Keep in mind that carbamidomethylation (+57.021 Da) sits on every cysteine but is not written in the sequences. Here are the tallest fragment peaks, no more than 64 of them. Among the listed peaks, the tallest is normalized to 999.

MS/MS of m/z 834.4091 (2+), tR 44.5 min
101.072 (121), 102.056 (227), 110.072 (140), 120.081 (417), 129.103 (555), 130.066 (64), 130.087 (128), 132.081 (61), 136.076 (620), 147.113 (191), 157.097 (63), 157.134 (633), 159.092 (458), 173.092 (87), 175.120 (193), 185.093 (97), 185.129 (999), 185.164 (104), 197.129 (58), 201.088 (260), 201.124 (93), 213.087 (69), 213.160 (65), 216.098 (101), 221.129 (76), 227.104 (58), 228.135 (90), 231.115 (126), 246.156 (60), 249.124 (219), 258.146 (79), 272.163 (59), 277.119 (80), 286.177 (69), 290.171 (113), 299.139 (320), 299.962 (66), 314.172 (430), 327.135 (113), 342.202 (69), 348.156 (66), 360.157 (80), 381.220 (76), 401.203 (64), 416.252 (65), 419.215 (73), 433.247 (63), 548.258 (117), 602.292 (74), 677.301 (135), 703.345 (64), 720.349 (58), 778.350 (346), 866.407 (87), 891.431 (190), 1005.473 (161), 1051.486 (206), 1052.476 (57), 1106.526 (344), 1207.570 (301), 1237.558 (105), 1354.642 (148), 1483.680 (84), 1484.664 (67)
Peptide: IAEFTTNLTEEEE[Methyl]K
Reliability: moderate, 80%
Alternatives: IAEFTTNLTEEE[Methyl]EK [very weak, 5%]
Protein match: Myosin-9 (MYH9, P35579); Residues: 1001-1014
Peak assignments, taking the likeliest candidate: b2 (185.13), a2 (157.13), y1-H2O (129.10), b3 (314.17), imm. F (120.08), y6 (778.35), y9 (1106.53), y10 (1207.57), int(AE) (201.09), imm. E (102.06), int(FT) (249.12), y1 (147.11), y7 (891.43), y8 (1005.47), y11 (1354.64), y5 (677.30), y1-NH3 (130.09), int(FT-H2O) (231.12), y4 (548.26), y2 (290.17), int(TN) (216.10), int(NL) (228.14), int(AE-CO) (173.09), y12 (1483.68), int(EF) (277.12), int(FT-CO) (221.13), y3 (419.22), a3 (286.18), int(AEF) (348.16), y3-H2O (401.20), y2-H2O (272.16)

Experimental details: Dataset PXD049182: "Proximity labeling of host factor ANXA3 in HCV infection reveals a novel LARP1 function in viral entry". Sample details: organism: Homo sapiens; hepatitis C virus; strain: Huh7.5; material: cell lysate streptavidin pull-down; extract: biotinylated proteins, streptavidin enrichment, in-gel trypsin digest. Proteolytic enzyme: trypsin. Fragmentation: HCD; instrument: Q Exactive.